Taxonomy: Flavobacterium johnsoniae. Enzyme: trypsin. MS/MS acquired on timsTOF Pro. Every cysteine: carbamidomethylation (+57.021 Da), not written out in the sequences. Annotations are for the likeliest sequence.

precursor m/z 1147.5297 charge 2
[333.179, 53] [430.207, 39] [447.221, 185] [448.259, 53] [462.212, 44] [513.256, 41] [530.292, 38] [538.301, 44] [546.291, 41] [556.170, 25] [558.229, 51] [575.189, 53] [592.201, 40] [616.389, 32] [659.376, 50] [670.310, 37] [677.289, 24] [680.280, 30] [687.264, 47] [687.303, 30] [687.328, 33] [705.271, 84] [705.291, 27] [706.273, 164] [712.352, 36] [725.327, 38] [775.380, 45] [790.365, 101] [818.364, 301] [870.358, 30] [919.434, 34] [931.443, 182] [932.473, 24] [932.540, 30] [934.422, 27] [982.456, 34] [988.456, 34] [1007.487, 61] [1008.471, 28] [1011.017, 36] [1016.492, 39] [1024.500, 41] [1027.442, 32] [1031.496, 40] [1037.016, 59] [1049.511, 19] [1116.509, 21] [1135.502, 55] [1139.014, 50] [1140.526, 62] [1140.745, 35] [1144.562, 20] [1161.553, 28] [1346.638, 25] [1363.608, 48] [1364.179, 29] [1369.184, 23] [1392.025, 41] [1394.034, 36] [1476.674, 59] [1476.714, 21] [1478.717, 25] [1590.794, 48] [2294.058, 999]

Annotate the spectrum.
{"333.179": "y3 +EGK", "447.221": "y4 +N", "546.291": "y5 +V", "659.376": "y6 +I", "934.422": "y8 +CD", "1363.608": "y12", "1476.714": "y13 +I", "1024.500": "y18++", "592.201": "b5", "705.271": "b6 +L", "818.364": "b7 +I", "931.443": "b8 +I", "988.456": "y9-NH3", "1116.509": "y10-H2O", "687.264": "b6-H2O", "790.365": "a7", "1139.014": "prec-NH3++", "2294.058": "prec"}

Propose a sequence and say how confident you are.
MDSEELIITQEACDIVNEGK, high